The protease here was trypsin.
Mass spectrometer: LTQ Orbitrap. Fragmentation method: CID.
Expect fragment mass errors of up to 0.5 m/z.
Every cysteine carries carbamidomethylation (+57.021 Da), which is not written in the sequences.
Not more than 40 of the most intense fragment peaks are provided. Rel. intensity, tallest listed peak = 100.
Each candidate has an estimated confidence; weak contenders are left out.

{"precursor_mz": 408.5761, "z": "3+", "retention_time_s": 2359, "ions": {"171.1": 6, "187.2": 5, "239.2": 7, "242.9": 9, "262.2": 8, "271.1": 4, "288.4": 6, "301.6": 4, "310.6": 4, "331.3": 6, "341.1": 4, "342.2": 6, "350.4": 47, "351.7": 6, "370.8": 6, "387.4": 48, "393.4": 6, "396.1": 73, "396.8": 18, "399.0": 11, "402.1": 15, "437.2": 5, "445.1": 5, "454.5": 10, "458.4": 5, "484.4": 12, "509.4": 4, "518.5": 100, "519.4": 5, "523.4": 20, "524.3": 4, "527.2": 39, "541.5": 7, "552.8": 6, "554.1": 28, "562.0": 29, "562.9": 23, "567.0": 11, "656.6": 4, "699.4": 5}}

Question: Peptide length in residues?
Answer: Length: 12 residues.

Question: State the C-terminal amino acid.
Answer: Arginine (R)

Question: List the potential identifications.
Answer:
1. VAKAPTDGPVIR (prob. 0.99)

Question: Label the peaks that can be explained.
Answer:
y2 288.4
y3 387.4
y4 484.4
y4(2+) 242.9
y5 541.5
y10(2+) 527.2
y5-H2O 523.4
y9-H2O(2+) 454.5
y10-H2O(2+) 518.5
y11-H2O(2+) 554.1
y5-H2O isotope 524.3

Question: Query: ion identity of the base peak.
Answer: At m/z 518.5: y10-H2O(2+), corresponding to the last 10 residues (KAPTDGPVIR), charge 2+ after loss of water.

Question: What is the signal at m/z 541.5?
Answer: The annotation at m/z 541.5 is y5, which stands for the last 5 residues (GPVIR), charge 1+.